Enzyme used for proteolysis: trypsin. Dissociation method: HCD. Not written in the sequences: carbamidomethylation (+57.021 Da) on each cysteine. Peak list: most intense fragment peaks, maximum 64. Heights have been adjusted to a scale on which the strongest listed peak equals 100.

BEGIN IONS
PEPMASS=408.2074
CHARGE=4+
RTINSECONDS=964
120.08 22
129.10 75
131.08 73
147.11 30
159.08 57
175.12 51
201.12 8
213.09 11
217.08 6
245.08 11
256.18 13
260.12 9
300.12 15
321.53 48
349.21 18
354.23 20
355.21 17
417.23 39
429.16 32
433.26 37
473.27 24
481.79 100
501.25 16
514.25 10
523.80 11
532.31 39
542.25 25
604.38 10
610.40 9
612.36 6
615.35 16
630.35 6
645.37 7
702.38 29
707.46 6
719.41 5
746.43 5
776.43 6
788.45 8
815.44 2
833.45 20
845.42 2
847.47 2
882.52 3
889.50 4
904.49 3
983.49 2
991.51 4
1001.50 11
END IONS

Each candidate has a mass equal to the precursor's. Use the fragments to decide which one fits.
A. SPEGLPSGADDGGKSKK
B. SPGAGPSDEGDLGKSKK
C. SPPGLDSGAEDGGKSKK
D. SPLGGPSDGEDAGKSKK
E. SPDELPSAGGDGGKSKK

Choice E, SPDELPSAGGDGGKSKK.

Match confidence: 99%
Explained peaks: y1 (147.11); y6 (604.38); y7 (719.41); y8 (776.43); y9 (833.45); y9++ (417.23); y10 (904.49); y11 (991.51); b3 (300.12); b4 (429.16); b5 (542.25); y1-H2O (129.10); y7-NH3 (702.38); y9-H2O (815.44); a5 (514.25)